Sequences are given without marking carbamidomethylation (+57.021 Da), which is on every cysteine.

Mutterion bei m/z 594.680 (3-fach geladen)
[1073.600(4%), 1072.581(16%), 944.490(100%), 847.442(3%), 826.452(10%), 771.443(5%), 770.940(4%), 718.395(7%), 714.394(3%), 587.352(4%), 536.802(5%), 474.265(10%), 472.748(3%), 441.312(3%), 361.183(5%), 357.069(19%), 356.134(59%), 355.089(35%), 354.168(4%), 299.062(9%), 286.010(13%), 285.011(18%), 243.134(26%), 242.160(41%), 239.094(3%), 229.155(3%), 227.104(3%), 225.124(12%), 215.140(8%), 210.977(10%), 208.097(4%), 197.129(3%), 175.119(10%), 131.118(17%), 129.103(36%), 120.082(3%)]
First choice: LQLELLKPEMILADR
Reliability: 99%
Mods: none; Elemental formula: C80H140N20O23S; Explained intensity: 38%; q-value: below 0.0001; Precursor neutral mass: 1781.018 Da; Residues whose order the peaks leave open: L1-Q2, E4-L6, A13-D14
Fragment ions: y1 at 175.119; b2-17 at 225.124; y3 at 361.183; y8^2 at 472.748; y4 at 474.265; y9^2 at 536.802; y5 at 587.352; y12^2 at 714.394; y6 at 718.395; y13^2 at 770.940; y13^2 iso1 at 771.443; y14-17^2 at 826.452; y7 at 847.442; y8 at 944.490; y9 at 1072.581

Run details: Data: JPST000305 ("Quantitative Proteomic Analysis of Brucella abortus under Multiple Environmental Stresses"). Taxon: Brucella abortus. The sample: strain: 104-M; material: cells. Protein digestion was performed with trypsin. Tandem mass spectra were obtained on Q Exactive.